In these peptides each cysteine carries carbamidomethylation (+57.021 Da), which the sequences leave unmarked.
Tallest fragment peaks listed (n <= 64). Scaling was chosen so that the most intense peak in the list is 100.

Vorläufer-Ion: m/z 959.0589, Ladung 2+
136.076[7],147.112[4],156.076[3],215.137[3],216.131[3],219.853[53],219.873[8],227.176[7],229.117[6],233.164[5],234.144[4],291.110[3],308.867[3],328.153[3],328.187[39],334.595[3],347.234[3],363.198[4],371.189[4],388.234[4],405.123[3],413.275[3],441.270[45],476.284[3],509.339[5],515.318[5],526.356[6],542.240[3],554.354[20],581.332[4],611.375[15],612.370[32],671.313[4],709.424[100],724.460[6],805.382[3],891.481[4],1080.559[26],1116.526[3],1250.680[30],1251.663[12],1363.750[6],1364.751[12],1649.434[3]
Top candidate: IDVLIIGIGDQAPPPALSK 0.99
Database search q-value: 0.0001
Source protein: NADH dehydrogenase [ubiquinone] 1 alpha subcomplex assembly factor 3 (NdufAF3, Q9W1H9)
Protein positions: 112-130
Protein's organism: Drosophila melanogaster
Peak labels: 147.112 [y1] | 234.144 [y2] | 515.318 [y5] | 612.370 [y6] | 709.424 [y7] | 1080.559 [y11] | 1250.680 [y13] | 1363.750 [y14] | 229.117 [b2] | 328.187 [b3] | 441.270 [b4] | 554.354 [b5] | 724.460 [b7] | 216.131 [y2-H2O] | 891.481 [y9-NH3] | 413.275 [a4] | 526.356 [a5] | 227.176 [internal LI] | 476.284 [internal PPPAL]

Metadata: Species: Drosophila melanogaster. Sample conditions: material: flight muscle. Peptides were produced with trypsin as the protease. These are HCD spectra acquired on Q Exactive HF.